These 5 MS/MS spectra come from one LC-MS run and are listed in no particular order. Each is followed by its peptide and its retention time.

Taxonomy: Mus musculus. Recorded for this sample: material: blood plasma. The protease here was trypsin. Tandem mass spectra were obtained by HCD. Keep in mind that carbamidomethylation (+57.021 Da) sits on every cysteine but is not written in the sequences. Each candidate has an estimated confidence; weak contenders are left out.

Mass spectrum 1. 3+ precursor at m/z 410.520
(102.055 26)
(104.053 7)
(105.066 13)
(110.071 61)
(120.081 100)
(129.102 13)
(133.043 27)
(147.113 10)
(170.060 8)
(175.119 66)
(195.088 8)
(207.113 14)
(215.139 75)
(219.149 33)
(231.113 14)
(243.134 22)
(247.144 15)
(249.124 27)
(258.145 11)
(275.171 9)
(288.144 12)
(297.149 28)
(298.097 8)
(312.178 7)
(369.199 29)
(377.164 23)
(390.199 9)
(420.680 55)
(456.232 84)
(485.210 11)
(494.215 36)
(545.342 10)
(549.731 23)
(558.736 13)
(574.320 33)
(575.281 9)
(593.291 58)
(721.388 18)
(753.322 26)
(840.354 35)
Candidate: LEFSCHSGHR
Probability: 99%
Other possibilities: none in contention
Assigned peaks: [(175.119, "y1"), (312.178, "y2"), (369.199, "y3"), (456.232, "y4"), (593.291, "y5"), (297.149, "y5++"), (753.322, "y6"), (377.164, "y6++"), (840.354, "y7"), (420.680, "y7++"), (494.215, "y8++"), (558.736, "y9++"), (243.134, "b2"), (390.199, "b3"), (575.281, "y5-H2O"), (288.144, "y5-H2O++"), (485.210, "y8-H2O++"), (549.731, "y9-H2O++"), (215.139, "a2"), (195.088, "internal GH"), (298.097, "internal CH"), (102.055, "imm E"), (110.071, "imm H"), (120.081, "imm F"), (133.043, "imm C(cam)")]
tR = 24.8 min

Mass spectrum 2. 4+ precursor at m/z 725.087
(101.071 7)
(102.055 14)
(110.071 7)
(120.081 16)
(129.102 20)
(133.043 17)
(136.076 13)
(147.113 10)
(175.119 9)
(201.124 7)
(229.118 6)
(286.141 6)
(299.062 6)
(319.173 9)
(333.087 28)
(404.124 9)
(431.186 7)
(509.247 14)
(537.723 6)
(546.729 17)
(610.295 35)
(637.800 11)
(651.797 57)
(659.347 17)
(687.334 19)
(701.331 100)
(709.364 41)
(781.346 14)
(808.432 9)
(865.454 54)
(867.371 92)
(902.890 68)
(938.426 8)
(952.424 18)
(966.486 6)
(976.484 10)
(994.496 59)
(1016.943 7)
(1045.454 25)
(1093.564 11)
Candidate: RDTCRGDSGSPLVCGDAVEGVVTW[+3.9949]GSR
Probability: 90%
Other possibilities: none in contention
Assigned peaks: [(175.119, "y1"), (319.173, "y3"), (509.247, "y4"), (610.295, "y5"), (709.364, "y6"), (808.432, "y7"), (865.454, "y8"), (994.496, "y9"), (1093.564, "y10"), (431.186, "b7++"), (546.729, "b10++"), (651.797, "b12++"), (701.331, "b13++"), (781.346, "b14++"), (867.371, "b16++"), (902.890, "b17++"), (952.424, "b18++"), (1016.943, "b19++"), (1045.454, "b20++"), (976.484, "y9-H2O"), (537.723, "b10-H2O++"), (201.124, "internal VT"), (229.118, "internal VE"), (286.141, "internal DAV"), (333.087, "internal CGD"), (404.124, "internal CGDA"), (102.055, "imm E"), (133.043, "imm C(cam)")]
tR = 39.9 min

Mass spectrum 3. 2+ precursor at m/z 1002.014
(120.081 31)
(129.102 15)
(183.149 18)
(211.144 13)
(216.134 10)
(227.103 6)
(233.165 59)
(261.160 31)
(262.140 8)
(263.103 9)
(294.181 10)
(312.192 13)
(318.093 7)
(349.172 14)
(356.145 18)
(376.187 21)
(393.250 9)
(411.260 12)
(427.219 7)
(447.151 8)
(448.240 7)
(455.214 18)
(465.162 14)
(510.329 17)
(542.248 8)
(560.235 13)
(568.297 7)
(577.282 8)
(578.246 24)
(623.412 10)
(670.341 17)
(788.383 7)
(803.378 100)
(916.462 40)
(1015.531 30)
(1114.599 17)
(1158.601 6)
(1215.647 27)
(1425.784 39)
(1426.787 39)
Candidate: LFDSDPITVVLPEEVSKD
Probability: 99%
Other possibilities: none in contention
Assigned peaks: [(262.140, "y2"), (349.172, "y3"), (448.240, "y4"), (577.282, "y5"), (803.378, "y7"), (916.462, "y8"), (1015.531, "y9"), (1114.599, "y10"), (1215.647, "y11"), (1425.784, "y13"), (261.160, "b2"), (376.187, "b3"), (578.246, "b5"), (788.383, "b7"), (560.235, "b5-H2O"), (233.165, "a2"), (183.149, "internal PI-CO"), (211.144, "internal PI"), (216.134, "internal SK"), (227.103, "internal PE"), (263.103, "internal FD"), (294.181, "internal PIT-H2O"), (312.192, "internal PIT"), (318.093, "internal DSD"), (356.145, "internal PEE"), (411.260, "internal PITV"), (427.219, "internal DPIT"), (455.214, "internal PEEV"), (465.162, "internal FDSD"), (510.329, "internal PITVV"), (542.248, "internal PEEVS"), (623.412, "internal PITVVL"), (670.341, "internal PEEVSK"), (120.081, "imm F"), (1426.787, "y13 isotope")]
tR = 58.7 min

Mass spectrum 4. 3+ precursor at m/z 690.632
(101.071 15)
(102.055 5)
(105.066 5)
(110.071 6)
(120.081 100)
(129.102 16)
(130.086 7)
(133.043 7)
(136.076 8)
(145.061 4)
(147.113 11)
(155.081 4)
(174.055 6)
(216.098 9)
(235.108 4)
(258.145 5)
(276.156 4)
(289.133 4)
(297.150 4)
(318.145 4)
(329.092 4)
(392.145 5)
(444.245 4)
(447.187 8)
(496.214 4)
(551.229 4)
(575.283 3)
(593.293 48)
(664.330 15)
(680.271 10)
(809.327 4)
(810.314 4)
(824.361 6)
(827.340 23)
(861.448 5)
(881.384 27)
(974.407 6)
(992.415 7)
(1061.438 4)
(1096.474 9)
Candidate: CKFDEFFSQGCAPGYEK
Probability: 99%
Other possibilities: none in contention
Assigned peaks: [(147.113, "y1"), (276.156, "y2"), (593.293, "y5"), (297.150, "y5++"), (664.330, "y6"), (824.361, "y7"), (881.384, "y8"), (1096.474, "y10"), (289.133, "b2"), (551.229, "b4"), (680.271, "b5"), (827.340, "b6"), (974.407, "b7"), (1061.438, "b8"), (129.102, "y1-H2O"), (130.086, "y1-NH3"), (258.145, "y2-H2O"), (575.283, "y5-H2O"), (992.415, "y9-NH3"), (496.214, "y9-H2O++"), (809.327, "b6-H2O"), (810.314, "b6-NH3"), (133.043, "a1"), (155.081, "internal PG"), (216.098, "internal SQ"), (235.108, "internal FS"), (318.145, "internal PGY"), (392.145, "internal FDE"), (447.187, "internal PGYE"), (101.071, "imm Q"), (102.055, "imm E"), (120.081, "imm F"), (136.076, "imm Y")]
tR = 35.9 min

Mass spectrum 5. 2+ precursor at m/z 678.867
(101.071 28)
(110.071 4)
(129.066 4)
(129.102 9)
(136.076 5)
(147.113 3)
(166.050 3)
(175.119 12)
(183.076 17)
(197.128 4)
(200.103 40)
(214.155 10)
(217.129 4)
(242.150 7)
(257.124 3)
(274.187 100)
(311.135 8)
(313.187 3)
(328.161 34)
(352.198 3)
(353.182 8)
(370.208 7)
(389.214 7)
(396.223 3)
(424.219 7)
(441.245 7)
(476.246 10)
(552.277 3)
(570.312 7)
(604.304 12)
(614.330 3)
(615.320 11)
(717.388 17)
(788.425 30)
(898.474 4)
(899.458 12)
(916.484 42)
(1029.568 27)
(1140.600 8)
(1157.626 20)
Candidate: AQQIQALQSN[+0.9840]VR
Probability: 99%
Other possibilities: none in contention
Assigned peaks: [(175.119, "y1"), (274.187, "y2"), (389.214, "y3"), (476.246, "y4"), (604.304, "y5"), (717.388, "y6"), (788.425, "y7"), (916.484, "y8"), (1029.568, "y9"), (1157.626, "y10"), (200.103, "b2"), (328.161, "b3"), (441.245, "b4"), (898.474, "y8-H2O"), (899.458, "y8-NH3"), (1140.600, "y10-NH3"), (570.312, "y10-H2O++"), (183.076, "b2-NH3"), (311.135, "b3-NH3"), (424.219, "b4-NH3"), (552.277, "b5-NH3"), (214.155, "internal QI-CO"), (242.150, "internal QI"), (257.124, "internal QQ"), (313.187, "internal IQA"), (370.208, "internal QQI"), (101.071, "imm Q")]
tR = 22.5 min